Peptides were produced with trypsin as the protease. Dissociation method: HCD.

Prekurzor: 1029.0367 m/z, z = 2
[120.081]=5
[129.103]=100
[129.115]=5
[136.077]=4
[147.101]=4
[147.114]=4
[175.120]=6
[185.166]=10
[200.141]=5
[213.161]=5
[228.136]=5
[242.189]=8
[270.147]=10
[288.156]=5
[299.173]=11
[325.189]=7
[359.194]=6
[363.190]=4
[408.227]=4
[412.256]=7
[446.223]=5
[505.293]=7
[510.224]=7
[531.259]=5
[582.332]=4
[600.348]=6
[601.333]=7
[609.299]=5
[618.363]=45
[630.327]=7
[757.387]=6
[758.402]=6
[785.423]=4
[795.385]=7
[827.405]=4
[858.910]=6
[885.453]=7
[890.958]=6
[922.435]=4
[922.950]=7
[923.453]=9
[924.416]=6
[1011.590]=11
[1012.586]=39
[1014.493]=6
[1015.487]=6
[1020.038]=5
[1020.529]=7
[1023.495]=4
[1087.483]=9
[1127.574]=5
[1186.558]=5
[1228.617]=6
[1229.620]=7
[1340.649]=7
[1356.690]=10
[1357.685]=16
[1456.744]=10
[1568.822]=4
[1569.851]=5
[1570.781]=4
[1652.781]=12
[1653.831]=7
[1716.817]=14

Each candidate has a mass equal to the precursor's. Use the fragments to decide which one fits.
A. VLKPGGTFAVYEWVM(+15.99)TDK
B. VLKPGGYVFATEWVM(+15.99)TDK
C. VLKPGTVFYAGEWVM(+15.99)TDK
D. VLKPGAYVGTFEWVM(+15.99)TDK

Result: A, VLKPGGTFAVYEWVM(+15.99)TDK.

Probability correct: 0.90
Ion assignments: 120.081 = imm(F), 129.103 = y1-H2O+, 136.077 = imm(Y), 147.114 = y1+, 185.166 = a2+, 213.161 = b2+, 363.190 = y3+, 510.224 = y4+, 609.299 = y5+, 795.385 = y6+, 858.910 = y15++, 890.958 = y16-CH4SO++, 922.950 = y16++, 923.453 = y16++ isotope, 924.416 = y7+, 1020.038 = precursor-H2O++, 1020.529 = precursor-NH3++, 1023.495 = y8-CH4SO+, 1087.483 = y8+, 1186.558 = y9+, 1716.817 = y15+